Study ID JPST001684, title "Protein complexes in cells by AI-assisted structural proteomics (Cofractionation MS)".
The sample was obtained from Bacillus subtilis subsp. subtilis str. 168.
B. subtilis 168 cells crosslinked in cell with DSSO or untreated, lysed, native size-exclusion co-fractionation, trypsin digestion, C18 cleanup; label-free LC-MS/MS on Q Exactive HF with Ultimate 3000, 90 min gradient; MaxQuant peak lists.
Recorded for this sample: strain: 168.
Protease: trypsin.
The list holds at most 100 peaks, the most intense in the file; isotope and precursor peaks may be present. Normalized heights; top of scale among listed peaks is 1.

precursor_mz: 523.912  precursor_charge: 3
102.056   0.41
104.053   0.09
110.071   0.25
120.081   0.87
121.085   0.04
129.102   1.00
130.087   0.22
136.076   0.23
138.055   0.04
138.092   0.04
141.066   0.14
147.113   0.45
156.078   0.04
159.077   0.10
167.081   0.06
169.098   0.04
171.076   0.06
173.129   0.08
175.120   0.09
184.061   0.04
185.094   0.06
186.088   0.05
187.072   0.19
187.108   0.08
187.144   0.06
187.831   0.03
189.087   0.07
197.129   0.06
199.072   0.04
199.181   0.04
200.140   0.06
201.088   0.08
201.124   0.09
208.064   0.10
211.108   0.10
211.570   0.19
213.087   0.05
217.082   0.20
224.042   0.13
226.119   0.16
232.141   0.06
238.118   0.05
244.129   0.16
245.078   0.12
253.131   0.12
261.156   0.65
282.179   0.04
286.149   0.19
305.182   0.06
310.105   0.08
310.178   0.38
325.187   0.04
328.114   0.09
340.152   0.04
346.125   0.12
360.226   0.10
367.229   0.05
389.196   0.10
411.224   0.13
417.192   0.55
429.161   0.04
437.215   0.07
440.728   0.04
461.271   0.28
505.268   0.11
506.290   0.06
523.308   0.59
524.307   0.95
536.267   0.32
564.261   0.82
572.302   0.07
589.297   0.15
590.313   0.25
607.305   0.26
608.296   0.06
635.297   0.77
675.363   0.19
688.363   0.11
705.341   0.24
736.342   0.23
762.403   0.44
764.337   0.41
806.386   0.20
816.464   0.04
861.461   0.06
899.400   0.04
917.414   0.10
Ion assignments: 147.11 = y1, 261.16 = y2, 360.23 = y3, 461.27 = y4, 590.31 = y5, 705.34 = y6, 806.39 = y7, 286.15 = b2, 417.19 = b3, 564.26 = b4, 635.30 = b5, 764.34 = b6, 129.10 = y1-H2O, 130.09 = y1-NH3, 244.13 = y2-NH3, 572.30 = y5-H2O, 917.41 = y8-H2O, 389.20 = a3, 536.27 = a4, 607.31 = a5, 736.34 = a6, 173.13 = int TV-CO, 189.09 = int TD-CO, 199.07 = int TD-H2O, 201.09 = int AE, 201.12 = int TV, 217.08 = int TD, 245.08 = int DE, 328.11 = int ETD-H2O, 346.13 = int ETD, 102.06 = immonium E, 104.05 = immonium M, 120.08 = immonium F, 121.09 = immonium F 13C
Peptide matches: {"REMFAETDETVNK": "99%"}
Mods: none
Elemental formula: C65H104N18O25S
Share of listed intensity explained: 60%
Bonds covered: 11 of 12
Protein: Triosephosphate isomerase (tpiA, P27876)
Location: 99-111
Taxon: Bacillus subtilis
Precursor neutral mass: 1568.714 Da